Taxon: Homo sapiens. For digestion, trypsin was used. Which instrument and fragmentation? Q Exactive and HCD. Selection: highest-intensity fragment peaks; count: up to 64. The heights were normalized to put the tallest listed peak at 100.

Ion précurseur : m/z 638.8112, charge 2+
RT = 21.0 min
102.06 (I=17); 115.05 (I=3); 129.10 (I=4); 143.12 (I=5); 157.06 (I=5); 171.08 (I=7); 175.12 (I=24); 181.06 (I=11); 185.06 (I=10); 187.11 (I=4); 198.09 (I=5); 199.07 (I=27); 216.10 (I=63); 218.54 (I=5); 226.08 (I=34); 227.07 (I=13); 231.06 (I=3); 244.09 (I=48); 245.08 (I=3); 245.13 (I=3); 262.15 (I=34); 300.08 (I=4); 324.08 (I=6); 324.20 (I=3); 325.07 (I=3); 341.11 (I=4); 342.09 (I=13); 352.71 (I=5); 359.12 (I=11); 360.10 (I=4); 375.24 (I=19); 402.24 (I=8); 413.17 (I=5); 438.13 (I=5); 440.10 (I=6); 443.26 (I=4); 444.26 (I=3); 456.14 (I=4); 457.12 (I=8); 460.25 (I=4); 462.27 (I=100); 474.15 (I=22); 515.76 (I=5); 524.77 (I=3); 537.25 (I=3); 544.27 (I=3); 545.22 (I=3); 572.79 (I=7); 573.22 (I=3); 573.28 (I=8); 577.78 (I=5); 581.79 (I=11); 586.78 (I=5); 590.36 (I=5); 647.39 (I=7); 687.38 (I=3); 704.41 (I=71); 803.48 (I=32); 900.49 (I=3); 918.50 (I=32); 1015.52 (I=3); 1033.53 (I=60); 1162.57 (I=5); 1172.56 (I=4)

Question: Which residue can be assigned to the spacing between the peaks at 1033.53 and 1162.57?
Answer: Measured gap 129.04 versus residue mass 129.04: a match to glutamate (E).

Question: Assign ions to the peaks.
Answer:
102.06 → Imm-E
175.12 → y1
216.10 → a2
226.08 → b2-H2O
227.07 → b2-NH3
231.06 → internal-DD
244.09 → b2
245.08 → internal-ED
245.13 → y2-NH3
262.15 → y2
341.11 → b3-H2O
342.09 → b3-NH3
352.71 → y5^2
359.12 → b3
360.10 → internal-EDD
375.24 → y3
402.24 → y6^2
443.26 → internal-K[+114.0429]SL
444.26 → y4-H2O
456.14 → b4-H2O
457.12 → b4-NH3
462.27 → y4
474.15 → b4
544.27 → internal-DVK[+114.0429]S
545.22 → a5
572.79 → y9-H2O^2
573.22 → b5
573.28 → y9-NH3^2
581.79 → y9^2
687.38 → y5-NH3
704.41 → y5
803.48 → y6
900.49 → y7-H2O
918.50 → y7
1015.52 → y8-H2O
1033.53 → y8
1162.57 → y9

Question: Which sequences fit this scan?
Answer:
  NEDDVK[+114.0429]SLSR [99%]

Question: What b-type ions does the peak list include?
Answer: b2, b3, b4 and b5.

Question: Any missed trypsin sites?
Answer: It has none.

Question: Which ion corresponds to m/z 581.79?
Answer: Peak m/z 581.79 -> y9^2: the last 9 residues (EDDVKSLSR), charge 2+.

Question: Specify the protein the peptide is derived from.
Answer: Induced myeloid leukemia cell differentiation protein Mcl-1 (MCL1, Q07820), residues 239 to 248.